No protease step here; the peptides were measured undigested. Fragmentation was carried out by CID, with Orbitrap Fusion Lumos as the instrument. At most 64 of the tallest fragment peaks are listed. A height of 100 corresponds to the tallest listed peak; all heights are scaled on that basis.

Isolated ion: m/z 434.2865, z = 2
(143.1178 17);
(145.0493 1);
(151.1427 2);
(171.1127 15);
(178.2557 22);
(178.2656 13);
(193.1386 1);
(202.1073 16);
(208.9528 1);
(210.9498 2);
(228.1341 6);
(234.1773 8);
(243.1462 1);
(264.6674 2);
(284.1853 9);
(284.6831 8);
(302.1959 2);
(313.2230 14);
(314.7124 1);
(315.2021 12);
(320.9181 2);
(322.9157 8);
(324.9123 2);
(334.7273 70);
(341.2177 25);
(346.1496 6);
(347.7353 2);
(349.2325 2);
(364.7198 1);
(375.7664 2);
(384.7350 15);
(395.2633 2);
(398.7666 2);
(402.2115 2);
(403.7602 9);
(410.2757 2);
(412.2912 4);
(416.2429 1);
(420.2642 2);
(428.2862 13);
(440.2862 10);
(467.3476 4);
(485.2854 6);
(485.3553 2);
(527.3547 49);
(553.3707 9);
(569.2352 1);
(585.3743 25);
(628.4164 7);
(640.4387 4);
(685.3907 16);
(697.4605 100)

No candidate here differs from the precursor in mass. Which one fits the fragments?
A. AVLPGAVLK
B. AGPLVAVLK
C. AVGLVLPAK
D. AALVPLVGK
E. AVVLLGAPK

Candidate C, AVGLVLPAK. The number of matched b and y ions is 4 for A, 1 for B, 12 for C, 1 for D and 6 for E.

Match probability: 99%
Peaks accounted for: 697.4605 (y(7)); 527.3547 (y(5)); 341.2177 (b(4)); 143.1178 (a(2)); 171.1127 (b(2)); 313.2230 (a(4)); 428.2862 (y(4)); 315.2021 (y(3)); 440.2862 (b(5)); 553.3707 (b(6)); 228.1341 (b(3)); 412.2912 (a(5)); 640.4387 (y(6)); 349.2325 (y(7)^2); 398.7666 (y(8)^2); 410.2757 (y(4)-18)